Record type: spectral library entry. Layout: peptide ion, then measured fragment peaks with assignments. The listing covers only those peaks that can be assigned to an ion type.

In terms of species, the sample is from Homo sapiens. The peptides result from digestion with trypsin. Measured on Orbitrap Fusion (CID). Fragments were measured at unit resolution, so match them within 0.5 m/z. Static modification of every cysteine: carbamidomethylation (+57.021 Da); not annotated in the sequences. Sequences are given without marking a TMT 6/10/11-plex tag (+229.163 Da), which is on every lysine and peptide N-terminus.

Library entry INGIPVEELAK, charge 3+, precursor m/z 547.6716
376.19	43	y(1)
377.17	6	y(1) M+1
447.25	43	y(2)
448.22	5	y(2) M+1
507.90	9	y(7)^2
541.32	19	b(8)^2
560.32	7	y(3)
597.91	100	b(9)^2
609.23	6	b(4)-H2O
627.35	27	b(4)
628.37	5	b(4) M+1
633.28	75	b(10)^2
689.35	3	y(4)
823.46	3	b(6)
1081.52	5	b(8)
1082.49	3	b(8) M+1
Estimated confidence: very strong

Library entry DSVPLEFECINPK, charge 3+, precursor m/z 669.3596
376.23	11	y(1)
473.27	100	y(2)
474.18	13	y(2) M+1
509.28	10	b(7)^2
531.24	54	b(3)
532.25	8	b(3) M+1
573.84	14	b(8)^2
587.32	50	y(3)
588.31	13	y(3) M+1
633.45	5	y(8)^2
653.84	21	b(9)^2
663.60	17	parent-H2O^3
700.39	10	y(4)
710.26	20	b(10)^2
741.38	9	b(5)
767.30	18	b(11)^2
815.96	6	b(12)^2
860.40	5	y(5)
870.44	28	b(6)
871.39	10	b(6) M+1
1017.45	9	b(7)
1146.52	11	b(8)
1306.60	6	b(9)
Estimated confidence: very strong

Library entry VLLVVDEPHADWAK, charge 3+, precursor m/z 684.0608
376.23	27	y(1)
447.20	26	y(2)
478.86	34	y(6)^2
527.50	100	y(7)^2
591.94	23	y(8)^2
616.55	40	b(9)^2
633.34	32	y(3)
634.30	12	y(3) M+1
649.28	13	y(9)^2
651.95	29	b(10)^2
654.39	16	b(4)
709.69	55	b(11)^2
748.42	35	y(4)
802.62	16	b(12)^2
819.37	29	y(5)
820.44	17	y(5) M+1
838.12	19	b(13)^2
868.53	58	b(6)
869.52	34	b(6) M+1
997.53	55	b(7)
998.55	40	b(7) M+1
Estimated confidence: very strong

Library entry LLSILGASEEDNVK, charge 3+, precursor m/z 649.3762
376.21	57	y(1)
377.15	7	y(1) M+1
449.27	8	b(7)^2
475.26	10	y(2)
492.71	6	b(8)^2
548.37	8	b(9)-H2O^2
621.80	6	b(10)^2
643.42	10	parent-H2O^3
656.45	5	b(4)
704.31	7	y(4)
769.45	7	b(5)
786.02	100	b(13)^2
833.40	5	y(5)
897.51	10	b(7)
898.47	4	b(7) M+1
Estimated confidence: very strong